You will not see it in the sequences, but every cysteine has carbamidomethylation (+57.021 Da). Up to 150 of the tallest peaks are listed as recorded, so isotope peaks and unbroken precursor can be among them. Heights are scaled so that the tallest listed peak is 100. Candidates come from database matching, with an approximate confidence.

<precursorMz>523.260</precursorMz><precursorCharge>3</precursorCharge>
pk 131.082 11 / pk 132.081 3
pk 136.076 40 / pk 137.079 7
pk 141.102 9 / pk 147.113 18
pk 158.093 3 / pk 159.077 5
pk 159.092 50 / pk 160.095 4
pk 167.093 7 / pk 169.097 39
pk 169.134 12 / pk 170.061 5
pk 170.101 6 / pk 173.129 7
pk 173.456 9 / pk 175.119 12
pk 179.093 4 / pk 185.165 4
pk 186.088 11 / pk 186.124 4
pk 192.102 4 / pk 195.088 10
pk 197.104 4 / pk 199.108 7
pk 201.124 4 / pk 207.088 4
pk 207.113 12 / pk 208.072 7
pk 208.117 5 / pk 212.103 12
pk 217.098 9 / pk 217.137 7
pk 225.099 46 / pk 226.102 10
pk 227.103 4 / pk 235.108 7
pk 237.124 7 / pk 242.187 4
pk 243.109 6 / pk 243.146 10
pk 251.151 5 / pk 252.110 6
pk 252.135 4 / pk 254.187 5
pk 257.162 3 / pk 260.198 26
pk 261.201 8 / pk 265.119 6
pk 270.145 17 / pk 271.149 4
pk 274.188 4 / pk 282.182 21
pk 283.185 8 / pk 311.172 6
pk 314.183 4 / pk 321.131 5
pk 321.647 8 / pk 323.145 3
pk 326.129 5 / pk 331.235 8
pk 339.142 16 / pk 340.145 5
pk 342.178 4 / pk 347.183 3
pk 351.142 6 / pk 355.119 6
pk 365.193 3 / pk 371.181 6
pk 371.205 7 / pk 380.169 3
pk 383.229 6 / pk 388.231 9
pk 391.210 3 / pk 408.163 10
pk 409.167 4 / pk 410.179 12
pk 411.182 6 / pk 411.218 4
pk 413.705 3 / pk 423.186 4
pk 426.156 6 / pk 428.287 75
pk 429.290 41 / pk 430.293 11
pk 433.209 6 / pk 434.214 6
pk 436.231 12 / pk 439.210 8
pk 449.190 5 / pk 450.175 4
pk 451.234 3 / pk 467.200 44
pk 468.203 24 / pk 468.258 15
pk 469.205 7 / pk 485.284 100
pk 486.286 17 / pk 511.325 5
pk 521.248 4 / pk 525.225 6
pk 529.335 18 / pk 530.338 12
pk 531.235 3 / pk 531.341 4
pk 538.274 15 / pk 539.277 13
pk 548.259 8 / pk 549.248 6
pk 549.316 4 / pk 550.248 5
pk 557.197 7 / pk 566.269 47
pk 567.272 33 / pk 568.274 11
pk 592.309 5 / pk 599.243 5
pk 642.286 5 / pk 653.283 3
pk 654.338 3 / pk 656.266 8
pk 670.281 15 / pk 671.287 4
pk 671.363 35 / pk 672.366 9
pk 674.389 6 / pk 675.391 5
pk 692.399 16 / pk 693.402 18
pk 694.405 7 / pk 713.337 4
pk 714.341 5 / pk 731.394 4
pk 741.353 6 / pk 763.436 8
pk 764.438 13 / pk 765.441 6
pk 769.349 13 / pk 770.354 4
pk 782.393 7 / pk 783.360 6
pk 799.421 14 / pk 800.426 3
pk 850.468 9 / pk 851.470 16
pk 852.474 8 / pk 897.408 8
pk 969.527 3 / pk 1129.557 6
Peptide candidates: {"LMGHCAVQWPNVR": "99%"}
Theoretical neutral mass: 1566.7548 Da | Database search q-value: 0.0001 | Stretches of unproven order: L1-H4
Fragment ions:
| m/z | ion |
|---|---|
| 485.284 | y4 |
| 159.092 | Imm-W |
| 671.363 | y5 |
| 468.203 | internal-HCAV |
| 486.286 | y4 isotope |
| 670.281 | b6 |
| 468.258 | y4-NH3 |
| 799.421 | y6 |
| 769.349 | b7 |
| 175.119 | y1 |
| 243.146 | y4++ |
| 388.231 | y3 |
| 672.366 | y5 isotope |
| 897.408 | b8 |
| 439.210 | b4 |
| 371.205 | y3-NH3 |
| 469.205 | internal-HCAV isotope |
| 217.137 | a2 |
| 782.393 | y6-NH3 |
| 426.156 | internal-GHCA |
| 741.353 | a7 |
| 355.119 | internal-GHC |
| 1129.557 | y9 |
| 311.172 | internal-PNV |
| 642.286 | a6 |
| 599.243 | b5 |
| 326.129 | internal-MGH |
| 411.218 | a4 |
| 671.287 | b6 isotope |
| 274.188 | y2 |
| 160.095 | Imm-W isotope |
| 770.354 | b7 isotope |
| 800.426 | y6 isotope |
| 969.527 | y8 |
| 257.162 | y2-NH3 |
| 158.093 | y1-NH3 |
| 654.338 | y5-NH3 |

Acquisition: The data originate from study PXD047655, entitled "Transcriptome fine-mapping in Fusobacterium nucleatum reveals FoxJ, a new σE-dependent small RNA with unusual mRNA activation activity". The sample material stems from Fusobacterium nucleatum subsp. nucleatum ATCC 23726. Experimental condition: strain: ATCC 23726; material: cells; genome: NZ_CP028109.1. Digestion of the proteins employed trypsin. Acquired on Orbitrap Fusion with HCD.